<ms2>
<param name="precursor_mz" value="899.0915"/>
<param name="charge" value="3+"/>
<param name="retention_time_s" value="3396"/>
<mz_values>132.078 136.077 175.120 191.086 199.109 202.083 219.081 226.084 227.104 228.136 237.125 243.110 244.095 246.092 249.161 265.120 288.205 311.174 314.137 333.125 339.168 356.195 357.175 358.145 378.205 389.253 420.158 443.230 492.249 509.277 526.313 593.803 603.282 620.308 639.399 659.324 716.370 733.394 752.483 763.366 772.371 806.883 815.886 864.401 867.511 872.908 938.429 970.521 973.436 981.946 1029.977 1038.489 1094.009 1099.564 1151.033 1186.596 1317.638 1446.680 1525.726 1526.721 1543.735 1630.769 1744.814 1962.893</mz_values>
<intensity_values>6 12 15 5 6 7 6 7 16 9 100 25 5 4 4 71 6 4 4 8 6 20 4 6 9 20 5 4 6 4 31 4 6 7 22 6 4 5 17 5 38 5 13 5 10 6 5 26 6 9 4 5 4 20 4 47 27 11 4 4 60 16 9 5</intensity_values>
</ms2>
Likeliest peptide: TYINQLSMNSPEMSECDILHTLR
Probability: 99%
Modifications: none
Formula: C113H183N31O39S3
Residues whose order the peaks leave open: T1-Y2
Peak annotations:
ion	m/z
Y immonium	136.08
y1	175.12
internal-SM-CO	191.09
internal-PE-CO	199.11
internal-NS	202.08
internal-SM	219.08
internal-PE	227.10
internal-IN	228.14
a2	237.13
internal-NQ	243.11
internal-MN	246.09
b2	265.12
y2	288.21
internal-SPE	314.14
internal-SMN	333.13
internal-INQ	356.20
internal-PEM	358.15
b3	378.21
y3	389.25
internal-SMNS	420.16
internal-NQLS	443.23
b4	492.25
y4	526.31
y10++	593.80
b5-NH3	603.28
b5	620.31
y5	639.40
y11++	659.32
b6-NH3	716.37
b6	733.39
y6	752.48
y13-H2O++	763.37
y13++	772.37
y14-H2O++	806.88
y14++	815.89
y15-NH3++	864.40
y7	867.51
y15++	872.91
y16++	938.43
y8	970.52
y17-NH3++	973.44
y17++	981.95
y18-NH3++	1029.98
y18++	1038.49
y19-NH3++	1094.01
y9	1099.56
y20-NH3++	1151.03
y10	1186.60
y11	1317.64
y12	1446.68
y13-H2O	1525.73
y13-NH3	1526.72
y13	1543.74
y14	1630.77
y15	1744.81
y17	1962.89

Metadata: Peptides were generated by digestion with trypsin. These are HCD spectra acquired on Orbitrap Exploris 480.